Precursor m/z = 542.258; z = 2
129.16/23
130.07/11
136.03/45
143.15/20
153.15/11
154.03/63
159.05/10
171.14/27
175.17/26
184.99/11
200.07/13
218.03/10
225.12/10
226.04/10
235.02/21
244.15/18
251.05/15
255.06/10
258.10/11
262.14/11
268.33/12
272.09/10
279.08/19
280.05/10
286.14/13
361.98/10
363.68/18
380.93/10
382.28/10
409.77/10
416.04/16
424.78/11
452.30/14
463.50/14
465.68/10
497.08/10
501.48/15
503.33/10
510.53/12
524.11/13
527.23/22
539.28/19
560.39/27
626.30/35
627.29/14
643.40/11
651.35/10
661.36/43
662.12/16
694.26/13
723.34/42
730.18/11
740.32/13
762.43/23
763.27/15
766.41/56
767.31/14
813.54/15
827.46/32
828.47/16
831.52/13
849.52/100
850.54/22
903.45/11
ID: SM(ox)STTGSLQR [very high, 99%]
Mods: oxidation on M2; Chemical formula: C41H74N14O18S; Share of listed intensity explained: 26%; Protein: Cytoplasmic linker associated protein 1 (Clasp1, F1LNQ9); Location: 588-597; Protein's organism: Rattus norvegicus; Measured neutral mass: 1082.501 Da; Stretches of unproven order: S1-M2, S7-Q9
Assignments:
175.17	y1
235.02	b2
286.14	y2-NH3
503.33	y4
524.11	b5
560.39	y5
643.40	y6-H2O
661.36	y6
762.43	y7
849.52	y8
850.54	y8 iso1

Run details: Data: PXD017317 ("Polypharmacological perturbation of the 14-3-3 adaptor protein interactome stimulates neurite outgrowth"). The sample analysed here came from Rattus norvegicus. Recorded for this sample: material: cortical neuron lysate; time: 7 days in vitro; extract: GST-14-3-3 epsilon pull-down. Enzyme used for proteolysis: trypsin. Run on Orbitrap Fusion. Fragment masses are of low resolution, good to about 0.5 m/z.